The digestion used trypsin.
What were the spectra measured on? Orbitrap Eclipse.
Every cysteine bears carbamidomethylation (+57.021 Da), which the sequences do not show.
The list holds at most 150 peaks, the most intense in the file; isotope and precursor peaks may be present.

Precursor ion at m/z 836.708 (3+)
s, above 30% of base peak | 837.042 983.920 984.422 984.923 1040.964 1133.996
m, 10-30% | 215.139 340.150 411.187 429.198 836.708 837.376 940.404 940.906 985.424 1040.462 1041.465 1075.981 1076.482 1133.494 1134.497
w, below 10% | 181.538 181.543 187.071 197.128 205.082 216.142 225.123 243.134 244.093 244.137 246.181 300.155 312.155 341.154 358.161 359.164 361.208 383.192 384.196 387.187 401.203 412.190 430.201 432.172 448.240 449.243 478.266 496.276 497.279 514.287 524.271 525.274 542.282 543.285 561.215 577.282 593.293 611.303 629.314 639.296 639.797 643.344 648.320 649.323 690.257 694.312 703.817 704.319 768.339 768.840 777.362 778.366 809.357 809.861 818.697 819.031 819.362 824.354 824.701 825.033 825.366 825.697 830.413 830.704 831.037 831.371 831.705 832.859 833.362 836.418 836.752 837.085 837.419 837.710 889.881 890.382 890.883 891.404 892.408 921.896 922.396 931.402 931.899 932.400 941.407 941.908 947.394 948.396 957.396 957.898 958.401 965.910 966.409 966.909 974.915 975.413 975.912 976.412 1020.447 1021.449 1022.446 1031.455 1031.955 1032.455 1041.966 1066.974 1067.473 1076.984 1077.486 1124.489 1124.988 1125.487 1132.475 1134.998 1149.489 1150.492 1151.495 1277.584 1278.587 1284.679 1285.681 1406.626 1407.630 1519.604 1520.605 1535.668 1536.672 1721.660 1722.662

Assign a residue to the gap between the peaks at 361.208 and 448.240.
The separation is 87.032, consistent with serine (S) at residue mass 87.032.

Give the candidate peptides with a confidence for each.
#1 ELDAISTNEEEKEENEAESDVK (confidence 99%)

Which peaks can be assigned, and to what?
y17(2+) isotope 984.422, y17(2+) 983.920, y17(2+) 2nd isotope 984.923, y20(2+) isotope 1133.996, parent(3+) isotope 837.042, y18(2+) isotope 1040.964, y20(2+) 1133.494, y18(2+) 1040.462, b4-18 411.187, y20(2+) 2nd isotope 1134.497, parent(3+) 2nd isotope 837.376, parent(3+) 836.708, b3-18 340.150, a2 215.139, y16(2+) isotope 940.906, y18(2+) 2nd isotope 1041.465, b4 429.198, y16(2+) 940.404, y19(2+) isotope 1076.482, y19(2+) 1075.981, y17(2+) 3rd isotope 985.424, y17-17(2+) 975.413, b5-18 524.271, y15(2+) isotope 890.382, y2 246.181, y15(2+) 889.881, b2 243.134, parent(3+) 3rd isotope 837.710, b2-18 225.123, y17-17(2+) isotope 975.912, y20(2+) 3rd isotope 1134.998, y16(2+) 2nd isotope 941.407, y19(2+) 2nd isotope 1076.984, b5 542.282, parent-17(3+) 831.037, y17-18(2+) 974.915, y8 891.404, parent-17(3+) isotope 831.371, b3 358.161, b4-18 isotope 412.190, y6 648.320, y10 1149.489, y9 1020.447, y4 448.240, y18(2+) 3rd isotope 1041.966, parent-18(3+) 830.704, y14(2+) 832.859, a5 514.287, y18-17(2+) 1031.955, internal LDA 300.155, b5-18 isotope 525.274, y8 isotope 892.408, y15(2+) 2nd isotope 890.883, y5 577.282, y20-17(2+) 1124.988, y10 isotope 1150.492, b3-18 isotope 341.154, b6-18 611.303, b4 isotope 430.201, y14(2+) isotope 833.362, y17-17(2+) 2nd isotope 976.412, y16-18(2+) 931.402, y11 1277.584, y9 isotope 1021.449, y7 777.362, y12 1406.626, y18-17(2+) isotope 1032.455, y11(2+) 639.296, y13(2+) 768.339, y20-17(2+) isotope 1125.487, b5 isotope 543.285, a2 isotope 216.142, y6 isotope 649.323, y16-18(2+) isotope 931.899, y16(2+) 3rd isotope 941.908, y13(2+) isotope 768.840, a4 401.203, y20-18(2+) 1124.489, parent-17(3+) 2nd isotope 831.705, y11 isotope 1278.587, y13 1535.668, y18-18(2+) 1031.455, y12(2+) isotope 704.319, y19(2+) 3rd isotope 1077.486, y12(2+) 703.817, y12 isotope 1407.630, y9 2nd isotope 1022.446, internal STNE 432.172, y11(2+) isotope 639.797, b6 629.314, internal DA 187.071, y16-18(2+) 2nd isotope 932.400, y3 361.208, b3 isotope 359.164, y13 isotope 1536.672, y4 isotope 449.243, b14(2+) 809.357, b2 isotope 244.137, y10 2nd isotope 1151.495, internal EEK 387.187, internal NE 244.093, b16-18(2+) isotope 922.396, b16-18(2+) 921.896, y19-18(2+) isotope 1067.473, b14(2+) isotope 809.861, y19-18(2+) 1066.974, y7 isotope 778.366

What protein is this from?
DNA primase small subunit (PRIM1, P49642), residues 356 to 377.

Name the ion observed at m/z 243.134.
The signal at m/z 243.134 is annotated b2: the first 2 residues (EL), charge 1+.

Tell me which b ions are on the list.
b2, b3, b4, b5, b6 and b14.